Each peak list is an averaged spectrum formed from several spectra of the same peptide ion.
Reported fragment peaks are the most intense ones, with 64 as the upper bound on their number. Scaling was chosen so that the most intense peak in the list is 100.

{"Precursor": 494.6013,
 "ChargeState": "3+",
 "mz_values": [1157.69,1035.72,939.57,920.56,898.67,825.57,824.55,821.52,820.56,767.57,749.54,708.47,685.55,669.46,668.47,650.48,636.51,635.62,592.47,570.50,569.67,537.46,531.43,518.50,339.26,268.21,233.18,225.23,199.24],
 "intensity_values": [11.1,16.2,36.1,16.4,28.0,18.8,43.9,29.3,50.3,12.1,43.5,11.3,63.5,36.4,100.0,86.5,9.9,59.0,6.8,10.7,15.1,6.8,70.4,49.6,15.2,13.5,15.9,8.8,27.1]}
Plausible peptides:
- VLIGC[Carbamidomethyl]DGVHSVVAR [secure]
Modifications: carbamidomethylation on C5
Elemental formula: C63H108N20O19S
Monoisotopic mass: 1480.7820 Da
Share of listed intensity explained: 52%
Assigned peaks: 531.43 y5+ | 668.47 y6+ | 767.57 y7+ | 824.55 y8+ | 939.57 y9+ | 635.62 y12++ | 569.67 b11++ | 650.48 y6-H2O+ | 669.46 y6+ isotope | 825.57 y8+ isotope

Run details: Sample organism: Zea mays. Fragmentation by HCD. Low-resolution MS/MS; allow 0.5 m/z on fragment masses.